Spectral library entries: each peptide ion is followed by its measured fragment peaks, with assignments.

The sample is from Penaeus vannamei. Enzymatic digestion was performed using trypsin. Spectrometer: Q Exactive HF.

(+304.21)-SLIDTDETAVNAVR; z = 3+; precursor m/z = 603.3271
101.088 36
102.055 59 imm. E
104.053 63
110.072 133
136.076 117
139.086 64
141.093 91
143.101 90
143.110 47
145.100 128
145.110 51
147.110 109
149.117 63
157.097 55
159.091 40
159.102 41
161.111 73
163.111 140
175.119 101 y1
188.110 39
199.072 34
201.182 476
203.184 77
205.190 116
217.081 40
219.193 317
221.194 86
223.201 79
227.102 64
253.077 48
271.122 41
305.208 146 whole tag
340.187 36
373.183 41
374.229 75
389.730 121
392.240 145 b1
404.275 168
406.744 41
418.294 49
440.273 34
451.316 264
455.270 204
459.268 75 y4
461.291 60
468.269 48
487.312 246 b2-18
488.780 39
491.311 66
502.777 145
505.323 373 b2
545.322 45
551.317 46
552.364 39
558.330 98 y5
559.321 166
560.365 40
576.398 71
582.357 166
586.383 191
598.691 70
615.861 184
618.407 76 b3
622.354 47
629.376 94 y6
661.386 40
681.384 104
690.387 115
695.443 51
710.919 57
730.423 94 y7
733.433 88 b4
745.429 90
753.933 113
754.434 999
761.425 81
795.437 64
796.949 41
797.444 229
808.529 47
812.482 53
823.472 65
825.482 93
826.479 219
832.480 110
834.487 198 b5
835.488 358
859.464 38 y8
949.506 43 b6
987.523 70
1034.621 70
1075.565 42
1203.659 140
1230.716 44
1289.680 83
1361.756 39
1363.773 37
1365.762 79
1451.789 36
1507.857 112
How sure: 0.99

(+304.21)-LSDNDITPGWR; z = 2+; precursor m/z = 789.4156
101.072 105
102.055 102
103.088 71
110.072 750
112.088 116 imm. R-17
129.102 69
133.044 110
136.076 519
139.087 484
141.093 631
143.099 221
145.100 277
145.110 99
147.110 713
149.117 464
155.082 118
156.077 117
157.097 255
158.093 110 y1-17
159.091 183 imm. W
159.104 283
160.088 101
161.111 123
163.111 264
175.119 964 y1
183.150 93
185.093 85
197.129 69
201.182 669
203.184 999
205.190 626
213.088 69
217.119 84
219.193 518
221.194 665
223.201 423
232.140 84
253.079 211
290.147 75
304.224 186
305.207 581
321.168 242
323.218 445
341.160 70 int(PGW)
345.179 126
362.230 88
376.244 234
387.273 68
388.282 93
390.296 140 a1
402.200 181
404.276 179
418.291 816 b1
419.301 108
420.238 70
440.279 88
451.317 275
452.272 216
461.297 97
465.264 151
466.265 613
487.315 68 b2-18
498.247 405 y4-17
505.325 81 b2
515.274 389 y4
567.303 842
604.353 108
616.320 172 y5
620.351 197 b3
695.357 75
703.893 73
704.403 121
718.405 76
729.409 513 y6
767.404 84
780.408 142 precursor-18^2
811.426 67
840.491 99
844.430 78 y7
849.419 328 b5
874.390 92
899.457 78
950.168 71
957.431 229
958.461 458 y8
962.503 105 b6
974.510 89
1045.551 89 b7-18
1063.563 113 b7
1073.505 117 y9
1074.522 87
1160.533 462 y10
1255.620 145
1273.622 654
1355.633 78
1357.644 77
1411.715 80
1429.694 121
1430.716 101
1431.721 119
How sure: 0.99

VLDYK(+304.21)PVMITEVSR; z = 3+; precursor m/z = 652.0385
101.071 30
110.071 116
112.087 29 imm. R-17
126.055 28
136.076 268 imm. Y
141.093 35
143.099 188
145.098 170
145.112 128
147.110 38
157.097 33
158.081 39
158.093 32 y1-17
160.088 77
161.111 50
163.098 34
163.111 71
169.133 349
170.100 39
175.119 274 y1
183.149 28
185.165 579 a2
197.128 287
201.123 36
201.183 246
203.184 42
213.160 246 b2
217.137 29
219.193 255
219.644 35
221.194 35
229.117 92
231.122 31
240.142 44
251.102 89
253.080 55
256.162 310
259.093 31
262.151 34 y2
288.203 48
305.211 299 whole tag
323.219 87
328.189 222 b3
329.187 47
356.203 76
361.220 90 y3
388.285 167
404.277 72
412.745 32
413.257 29
416.262 54
418.293 32
441.253 36 int(PVMI)
451.317 94
461.302 160
463.258 37
490.260 56 y4
516.285 30 y9^2
539.306 37
564.307 31
564.810 405
579.348 67
591.309 154 y5
596.369 89
624.372 54
628.340 75
671.900 28
673.341 31
676.300 37
683.401 36
686.880 36
693.386 51
694.380 38
704.393 184 y6
710.398 32
711.396 342 int(DYK(+304.21))
732.433 102 y10^2
739.389 35
751.399 80
774.383 37
786.923 82
787.415 36
791.405 34
810.464 41
813.962 43 y11^2
824.481 90 int(LDYK(+304.21))
835.433 376 y7
852.489 28
871.477 50 y12^2
873.457 251
901.510 45
923.551 83 b5
934.504 111 y8
996.521 31
997.522 42
1000.579 92
1011.541 68
1013.542 46 y9-18
1031.556 999 y9
1162.675 27
How sure: 0.99